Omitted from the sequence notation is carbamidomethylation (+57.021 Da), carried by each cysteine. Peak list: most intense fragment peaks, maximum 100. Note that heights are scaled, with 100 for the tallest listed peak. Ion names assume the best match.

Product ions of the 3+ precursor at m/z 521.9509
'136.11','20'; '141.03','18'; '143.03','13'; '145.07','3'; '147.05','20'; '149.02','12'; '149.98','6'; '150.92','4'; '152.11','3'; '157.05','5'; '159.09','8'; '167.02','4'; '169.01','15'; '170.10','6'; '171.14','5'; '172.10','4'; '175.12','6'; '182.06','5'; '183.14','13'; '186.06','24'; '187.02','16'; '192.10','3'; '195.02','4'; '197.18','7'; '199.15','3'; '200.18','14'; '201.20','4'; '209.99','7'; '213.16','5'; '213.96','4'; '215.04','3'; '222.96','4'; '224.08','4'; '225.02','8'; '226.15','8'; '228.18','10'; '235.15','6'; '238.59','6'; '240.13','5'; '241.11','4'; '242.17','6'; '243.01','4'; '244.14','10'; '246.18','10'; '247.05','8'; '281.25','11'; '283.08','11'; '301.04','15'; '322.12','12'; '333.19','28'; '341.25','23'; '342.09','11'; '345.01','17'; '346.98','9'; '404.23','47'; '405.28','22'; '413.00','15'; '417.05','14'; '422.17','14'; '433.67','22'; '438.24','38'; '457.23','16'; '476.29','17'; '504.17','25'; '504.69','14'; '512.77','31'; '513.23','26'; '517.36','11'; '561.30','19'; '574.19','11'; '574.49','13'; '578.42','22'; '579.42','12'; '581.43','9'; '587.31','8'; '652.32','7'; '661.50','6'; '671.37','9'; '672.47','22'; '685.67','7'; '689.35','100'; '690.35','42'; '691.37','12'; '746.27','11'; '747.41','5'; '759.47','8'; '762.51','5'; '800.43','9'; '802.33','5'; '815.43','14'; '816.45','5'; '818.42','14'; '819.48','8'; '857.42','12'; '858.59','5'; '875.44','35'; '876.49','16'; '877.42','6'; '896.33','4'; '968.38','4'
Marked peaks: 147.05: y1 +K, 246.18: y2 +V, 333.19: y3 +S, 404.23: y4 +A, 517.36: y5 +I, 574.19: y6 +G, 818.42: y8 +EN[+0.9840], 242.17: b2 +KI, 561.30: b5 +YVG, 281.25: b5(2+), 228.18: y2-H2O, 476.29: a4, 438.24: y9(2+) or b8(2+), 671.37: b6-H2O or y7-H2O, 689.35: y7 or b6, 857.42: b8-H2O or y9-H2O, 875.44: y9 or b8, 136.11: imm Y, 819.48: y8 13C
Shortlist:
* KIYVGQGEN[+0.9840]GIASVK	highly likely
PTMs: deamidation on N9 | Formula: C69H114N18O23 | Monoisotopic mass: 1562.8304 Da | Mass error: +0.3 ppm | Cleavages seen: 9 of 14 | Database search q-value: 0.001 | Order not fixed by the main ion series: K1-I2, Y3-G5, Q6-G7, E8-N9

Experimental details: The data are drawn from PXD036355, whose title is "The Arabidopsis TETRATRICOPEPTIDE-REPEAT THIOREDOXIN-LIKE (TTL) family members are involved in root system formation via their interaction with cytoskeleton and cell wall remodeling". The material is from Arabidopsis thaliana. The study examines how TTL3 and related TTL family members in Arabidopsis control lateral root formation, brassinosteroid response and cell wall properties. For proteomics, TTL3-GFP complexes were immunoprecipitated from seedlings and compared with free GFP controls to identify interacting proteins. Sample details: material: seedlings (2-week-old); extract: anti-GFP immunoprecipitate. The peptides come from proteins digested with trypsin. Spectra were acquired on Orbitrap Fusion. Fragment m/z values are accurate only to about 0.5.